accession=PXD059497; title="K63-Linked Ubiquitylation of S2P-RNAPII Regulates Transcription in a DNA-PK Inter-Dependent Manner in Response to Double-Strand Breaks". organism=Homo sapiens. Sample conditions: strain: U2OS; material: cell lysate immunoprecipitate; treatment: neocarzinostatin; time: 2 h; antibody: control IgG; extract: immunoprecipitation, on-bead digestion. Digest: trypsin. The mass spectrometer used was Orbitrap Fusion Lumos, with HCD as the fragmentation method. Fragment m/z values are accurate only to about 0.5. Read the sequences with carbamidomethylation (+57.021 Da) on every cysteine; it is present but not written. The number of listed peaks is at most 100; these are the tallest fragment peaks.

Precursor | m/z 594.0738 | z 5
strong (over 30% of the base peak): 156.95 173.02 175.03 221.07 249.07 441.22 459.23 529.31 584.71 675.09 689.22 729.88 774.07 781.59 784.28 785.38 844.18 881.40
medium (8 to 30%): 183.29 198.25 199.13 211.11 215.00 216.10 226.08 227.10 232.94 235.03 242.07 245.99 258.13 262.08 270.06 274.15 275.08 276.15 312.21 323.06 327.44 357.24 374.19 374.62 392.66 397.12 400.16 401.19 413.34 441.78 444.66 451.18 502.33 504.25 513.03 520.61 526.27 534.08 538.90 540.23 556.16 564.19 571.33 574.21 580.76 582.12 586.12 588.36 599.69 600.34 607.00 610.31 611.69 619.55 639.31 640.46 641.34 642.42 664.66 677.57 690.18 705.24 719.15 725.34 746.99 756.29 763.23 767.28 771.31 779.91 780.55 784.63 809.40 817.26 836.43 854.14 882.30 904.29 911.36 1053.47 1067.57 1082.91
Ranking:
#1 YNHETECITFLKDFTYSKDDFHR (prob. 0.99)
Chemical formula: C133H188N34O42S
Precursor error: -0.5 ppm
Share of listed intensity explained: 23%
Bonds covered: 13 of 22
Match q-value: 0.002
From protein: Oxysterols receptor LXR-beta (NR1H2, P55055)
Residues: 319-341
Precursor neutral mass: 2965.333 Da
Order not shown by the fragments: Y1-T5, C7-F10, K12-F14
Matched peaks:
175.03: y1
441.22: y3-H2O
689.22: y5
584.71: y9 2+
774.07: b6
459.23: y3
156.95: y1-H2O or y2 2+
690.18: y5 isotope
817.26: y6
779.91: y12 2+
1067.57: y8
904.29: y7
574.21: y4
836.43: y13 2+
323.06: b5 2+
312.21: y2
397.12: b3-H2O